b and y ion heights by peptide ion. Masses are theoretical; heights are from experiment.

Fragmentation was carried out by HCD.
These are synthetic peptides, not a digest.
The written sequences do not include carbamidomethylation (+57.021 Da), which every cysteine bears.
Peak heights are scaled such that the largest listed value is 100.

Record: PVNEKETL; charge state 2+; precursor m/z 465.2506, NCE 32
132.102 / 65.0 [y1]
197.128 / 100.0 [b2]
233.150 / 69.0 [y2]
311.171 / 28.0 [b3]
399.703 / 18.0 [b7++]
440.214 / 35.0 [b4]
490.287 / 61.0 [y4]
568.309 / 15.0 [b5]
619.330 / 20.0 [y5]
697.352 / 30.0 [b6]
733.373 / 72.0 [y6]
832.441 / 40.0 [y7]

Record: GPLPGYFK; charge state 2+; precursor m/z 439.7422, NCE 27
147.113 / 4.0 [y1]
155.081 / 68.0 [b2]
268.166 / 13.0 [b3]
294.181 / 7.0 [y2]
306.163 / 8.0 [y5++]
411.231 / 3.0 [y7++]
457.245 / 3.0 [y3]
514.266 / 5.0 [y4]
611.319 / 100.0 [y5]
724.403 / 16.0 [y6]

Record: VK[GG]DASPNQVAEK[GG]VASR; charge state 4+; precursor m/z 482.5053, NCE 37
175.119 / 24.0 [y1]
262.151 / 28.0 [y2]
264.642 / 2.0 [b4++]
308.158 / 2.0 [b5++]
325.186 / 2.0 [y8+++]
333.188 / 100.0 [y3]
337.701 / 8.0 [y5++]
342.214 / 8.0 [b2]
356.685 / 4.0 [b6++]
402.222 / 3.0 [y6++]
413.706 / 5.0 [b7++]
432.257 / 85.0 [y4]
437.741 / 10.0 [y7++]
438.237 / 5.0 [y11+++]
457.241 / 5.0 [b3]
467.248 / 2.0 [y12+++]
477.736 / 4.0 [b8++]
487.275 / 1.0 [y8++]
499.255 / 5.0 [b12+++]
528.278 / 12.0 [b4]
551.304 / 2.0 [y9++]
615.310 / 48.0 [b5]
656.852 / 2.0 [y11++]
674.394 / 30.0 [y5]
700.368 / 1.0 [y12++]
712.362 / 3.0 [b6]
803.437 / 23.0 [y6]
826.405 / 6.0 [b7]
874.474 / 55.0 [y7]
954.464 / 3.0 [b8]
973.543 / 13.0 [y8]
1101.601 / 4.0 [y9]
1215.644 / 2.0 [y10]

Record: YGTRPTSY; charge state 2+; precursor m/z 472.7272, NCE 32
182.081 / 38.0 [y1]
221.092 / 9.0 [b2]
269.113 / 14.0 [y2]
338.674 / 1.0 [b6++]
382.190 / 2.0 [b7++]
467.214 / 8.0 [y4]
478.241 / 11.0 [b4]
575.294 / 1.0 [b5]
623.315 / 7.0 [y5]
676.341 / 10.0 [b6]
724.362 / 31.0 [y6]
763.373 / 27.0 [b7]
781.384 / 100.0 [y7]

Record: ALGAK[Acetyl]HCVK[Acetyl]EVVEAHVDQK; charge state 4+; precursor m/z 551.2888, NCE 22
185.128 / 13.0 [b2]
242.150 / 1.0 [b3]
275.171 / 6.0 [y2]
349.185 / 2.0 [y6++]
441.902 / 1.0 [y11+++]
463.241 / 1.0 [y8++]
512.775 / 1.0 [y9++]
525.282 / 2.0 [b9++]
573.954 / 2.0 [y14+++]
577.296 / 3.0 [y10++]
589.803 / 2.0 [b10++]
630.656 / 4.0 [y15+++]
639.337 / 2.0 [b11++]
643.328 / 5.0 [b17+++]
654.335 / 3.0 [y16+++]
662.349 / 3.0 [y11++]
673.342 / 100.0 [y17+++]
697.363 / 1.0 [y6]
711.037 / 2.0 [y18+++]
826.405 / 1.0 [y7]